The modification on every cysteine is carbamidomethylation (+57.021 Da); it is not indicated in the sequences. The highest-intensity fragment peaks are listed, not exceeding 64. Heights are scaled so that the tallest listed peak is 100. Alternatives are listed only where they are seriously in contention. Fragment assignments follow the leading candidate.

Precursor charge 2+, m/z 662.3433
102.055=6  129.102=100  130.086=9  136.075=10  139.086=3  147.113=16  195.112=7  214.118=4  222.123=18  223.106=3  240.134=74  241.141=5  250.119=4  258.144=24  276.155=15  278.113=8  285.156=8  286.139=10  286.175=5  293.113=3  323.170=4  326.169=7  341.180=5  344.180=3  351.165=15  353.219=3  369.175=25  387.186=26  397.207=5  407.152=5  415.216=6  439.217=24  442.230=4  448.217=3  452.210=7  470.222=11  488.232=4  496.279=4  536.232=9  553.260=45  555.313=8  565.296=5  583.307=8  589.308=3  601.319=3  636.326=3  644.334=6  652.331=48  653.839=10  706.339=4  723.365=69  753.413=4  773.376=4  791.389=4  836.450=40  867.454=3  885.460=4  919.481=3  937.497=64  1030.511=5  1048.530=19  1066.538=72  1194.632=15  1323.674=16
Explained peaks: {"147.113": "y1", "276.155": "y2", "439.217": "y3", "553.260": "y4", "652.331": "y5", "723.365": "y6", "836.450": "y7", "937.497": "y8", "1066.538": "y9", "1194.632": "y10", "258.144": "b2", "387.186": "b3", "488.232": "b4", "601.319": "b5", "885.460": "b8", "1048.530": "b9", "129.102": "y1-H2O", "130.086": "y1-NH3", "536.232": "y4-NH3", "706.339": "y6-NH3", "919.481": "y8-H2O", "589.308": "y10-NH3++", "240.134": "b2-H2O", "369.175": "b3-H2O", "470.222": "b4-H2O", "583.307": "b5-H2O", "753.413": "b7-H2O", "867.454": "b8-H2O", "1030.511": "b9-H2O", "102.055": "a1", "1323.674": "precursor", "214.118": "internal VN", "250.119": "internal NY-CO", "278.113": "internal NY", "285.156": "internal AVN", "286.175": "internal TLA", "293.113": "internal YE", "326.169": "internal ETL-H2O", "344.180": "internal ETL", "415.216": "internal ETLA", "448.217": "internal AVNY", "136.075": "Y immonium"}
Proposed sequence: EKETLAVNYEK (confidence 0.99)
Formula: C58H94N14O21; Error: +0.2 ppm; Explained intensity: 86%; Backbone bonds with an ion: 10 of 10; Measured neutral mass: 1322.672 Da; Order not shown by the fragments: none

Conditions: Proteins were cut into peptides with trypsin. Which instrument? Orbitrap Fusion Lumos.